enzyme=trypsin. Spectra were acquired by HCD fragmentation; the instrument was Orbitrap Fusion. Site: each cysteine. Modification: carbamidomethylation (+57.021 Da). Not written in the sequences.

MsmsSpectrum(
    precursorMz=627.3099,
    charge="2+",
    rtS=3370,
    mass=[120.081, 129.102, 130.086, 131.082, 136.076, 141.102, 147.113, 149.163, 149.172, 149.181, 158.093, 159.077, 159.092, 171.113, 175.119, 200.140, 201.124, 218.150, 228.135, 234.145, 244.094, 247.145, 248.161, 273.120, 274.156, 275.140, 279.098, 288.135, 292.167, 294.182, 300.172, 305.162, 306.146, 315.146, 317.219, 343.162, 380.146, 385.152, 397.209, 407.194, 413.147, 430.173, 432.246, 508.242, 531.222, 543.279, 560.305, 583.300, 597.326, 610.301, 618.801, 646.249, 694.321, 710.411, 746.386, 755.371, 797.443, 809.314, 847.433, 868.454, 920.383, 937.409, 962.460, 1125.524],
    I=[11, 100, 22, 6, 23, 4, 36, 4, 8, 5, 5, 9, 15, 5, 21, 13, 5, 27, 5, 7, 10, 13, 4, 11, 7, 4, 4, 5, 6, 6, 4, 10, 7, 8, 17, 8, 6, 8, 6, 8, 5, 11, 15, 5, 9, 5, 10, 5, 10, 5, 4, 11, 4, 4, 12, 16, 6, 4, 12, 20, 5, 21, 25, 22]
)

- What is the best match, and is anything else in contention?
  KYDTWQDVAK [99%]

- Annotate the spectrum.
  129.102 → y1-H2O
130.086 → y1-NH3
136.076 → imm Y
147.113 → y1
159.092 → imm W
171.113 → int(VA)
200.140 → y2-H2O
201.124 → y2-NH3
218.150 → y2
244.094 → int(QD)
274.156 → b2-H2O
275.140 → b2-NH3
279.098 → int(YD)
288.135 → int(TW)
292.167 → b2
315.146 → int(WQ)
317.219 → y3
343.162 → int(QDV)
380.146 → int(YDT)
407.194 → b3
430.173 → int(WQD)
432.246 → y4
508.242 → b4
531.222 → int(DTWQ)
543.279 → y5-NH3
560.305 → y5
618.801 → precursor-NH3++
694.321 → b5
746.386 → y6
847.433 → y7
920.383 → b7-NH3
937.409 → b7
962.460 → y8
1125.524 → y9